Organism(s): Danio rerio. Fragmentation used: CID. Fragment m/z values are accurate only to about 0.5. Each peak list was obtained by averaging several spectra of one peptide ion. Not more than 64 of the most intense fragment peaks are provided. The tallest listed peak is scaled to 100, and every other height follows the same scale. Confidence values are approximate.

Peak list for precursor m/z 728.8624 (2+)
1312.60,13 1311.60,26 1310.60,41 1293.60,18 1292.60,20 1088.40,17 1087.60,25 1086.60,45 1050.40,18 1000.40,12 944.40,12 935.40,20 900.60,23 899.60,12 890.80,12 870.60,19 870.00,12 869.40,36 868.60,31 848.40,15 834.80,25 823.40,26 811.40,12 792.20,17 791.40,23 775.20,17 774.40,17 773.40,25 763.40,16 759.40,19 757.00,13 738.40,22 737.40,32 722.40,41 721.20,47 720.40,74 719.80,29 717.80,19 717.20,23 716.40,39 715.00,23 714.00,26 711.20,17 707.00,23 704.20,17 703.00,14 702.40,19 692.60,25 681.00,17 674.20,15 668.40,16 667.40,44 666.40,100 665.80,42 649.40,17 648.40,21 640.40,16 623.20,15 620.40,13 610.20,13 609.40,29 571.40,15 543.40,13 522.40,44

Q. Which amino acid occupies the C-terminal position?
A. K = lysine.

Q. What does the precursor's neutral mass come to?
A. 1455.710 Da, where the mass equals 2 times (m/z − 1.00728).

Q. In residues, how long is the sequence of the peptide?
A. Length: 14 residues.

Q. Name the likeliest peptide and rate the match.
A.
1. ASLVSMMAGSDFIK (prob. 0.99)

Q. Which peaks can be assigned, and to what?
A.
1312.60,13 [unassigned] 1311.60,26 [b13 iso1] 1310.60,41 [b13] 1293.60,18 [b13-18 iso1] 1292.60,20 [b13-18] 1088.40,17 [unassigned] 1087.60,25 [y10 iso1] 1086.60,45 [y10] 1050.40,18 [unassigned] 1000.40,12 [unassigned] 944.40,12 [unassigned] 935.40,20 [b10] 900.60,23 [unassigned] 899.60,12 [unassigned] 890.80,12 [unassigned] 870.60,19 [unassigned] 870.00,12 [unassigned] 869.40,36 [unassigned] 868.60,31 [y8] 848.40,15 [b9] 834.80,25 [unassigned] 823.40,26 [unassigned] 811.40,12 [unassigned] 792.20,17 [unassigned] 791.40,23 [b8] 775.20,17 [unassigned] 774.40,17 [unassigned] 773.40,25 [b8-18] 763.40,16 [unassigned] 759.40,19 [unassigned] 757.00,13 [unassigned] 738.40,22 [unassigned] 737.40,32 [y7] 722.40,41 [unassigned] 721.20,47 [unassigned] 720.40,74 [unassigned] 719.80,29 [parent-18^2] 717.80,19 [unassigned] 717.20,23 [unassigned] 716.40,39 [unassigned] 715.00,23 [unassigned] 714.00,26 [unassigned] 711.20,17 [unassigned] 707.00,23 [unassigned] 704.20,17 [unassigned] 703.00,14 [unassigned] 702.40,19 [b7-18] 692.60,25 [unassigned] 681.00,17 [unassigned] 674.20,15 [unassigned] 668.40,16 [unassigned] 667.40,44 [y6 iso1] 666.40,100 [y6] 665.80,42 [unassigned] 649.40,17 [unassigned] 648.40,21 [y6-18] 640.40,16 [unassigned] 623.20,15 [unassigned] 620.40,13 [unassigned] 610.20,13 [unassigned] 609.40,29 [y5] 571.40,15 [b6-18] 543.40,13 [unassigned] 522.40,44 [y4]

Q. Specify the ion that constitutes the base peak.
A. At m/z 666.40: y6, corresponding to the last 6 residues (GSDFIK), charge 1+.

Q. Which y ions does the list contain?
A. y4, y5, y6, y7, y8 and y10.